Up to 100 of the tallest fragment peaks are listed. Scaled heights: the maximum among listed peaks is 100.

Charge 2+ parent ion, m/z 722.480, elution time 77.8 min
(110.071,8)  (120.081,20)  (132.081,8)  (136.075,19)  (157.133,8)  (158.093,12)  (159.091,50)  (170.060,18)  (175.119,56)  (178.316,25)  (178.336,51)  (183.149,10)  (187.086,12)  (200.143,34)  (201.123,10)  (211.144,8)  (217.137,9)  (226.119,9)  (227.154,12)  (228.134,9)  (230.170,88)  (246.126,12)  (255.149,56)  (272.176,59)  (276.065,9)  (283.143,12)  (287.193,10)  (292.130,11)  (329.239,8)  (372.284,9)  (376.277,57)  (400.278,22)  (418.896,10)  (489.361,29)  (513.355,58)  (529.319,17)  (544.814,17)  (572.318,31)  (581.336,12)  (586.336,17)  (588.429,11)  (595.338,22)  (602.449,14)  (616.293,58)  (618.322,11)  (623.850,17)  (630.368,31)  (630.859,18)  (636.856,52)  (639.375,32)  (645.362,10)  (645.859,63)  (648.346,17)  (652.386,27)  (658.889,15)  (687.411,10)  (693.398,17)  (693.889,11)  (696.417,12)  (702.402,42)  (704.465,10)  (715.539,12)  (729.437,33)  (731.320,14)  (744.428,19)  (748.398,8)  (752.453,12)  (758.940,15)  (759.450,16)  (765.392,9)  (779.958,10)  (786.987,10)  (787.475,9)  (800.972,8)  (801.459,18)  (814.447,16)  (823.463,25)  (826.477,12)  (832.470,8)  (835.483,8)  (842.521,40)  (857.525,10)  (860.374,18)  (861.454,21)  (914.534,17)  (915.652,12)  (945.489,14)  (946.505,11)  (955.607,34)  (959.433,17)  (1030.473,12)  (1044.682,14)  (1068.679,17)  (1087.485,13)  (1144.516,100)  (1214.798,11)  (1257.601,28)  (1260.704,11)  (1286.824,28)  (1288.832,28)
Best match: (tmt)-GIETVLLIK(tmt) (very strong)
Modified residues: a TMT 6/10/11-plex tag on the N-terminus and a TMT 6/10/11-plex tag on K9
Formula: C62[13C]8H124N12[15N]2O17
Calculated monoisotopic mass: 1442.9478 Da
Share of listed intensity explained: 20%
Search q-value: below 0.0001
Protein match: Structural maintenance of chromosomes protein 6 (SMC6, Q96SB8)
Position in protein: 607-615
Observed mass: 1442.945 Da
What each peak is: {"230.170": "intact tag", "287.193": "b1", "372.284": "a2", "376.277": "y1", "400.278": "b2", "489.361": "y2", "529.319": "b3", "602.449": "y3", "630.368": "b4", "715.539": "y4", "729.437": "b5", "842.521": "b6", "915.652": "y6", "955.607": "b7", "1044.682": "y7", "1068.679": "b8"}

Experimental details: Sample organism: Homo sapiens. Sample details: material: cultured cells. Proteolysis: trypsin. Instrument = Orbitrap Fusion Lumos; fragmentation = HCD.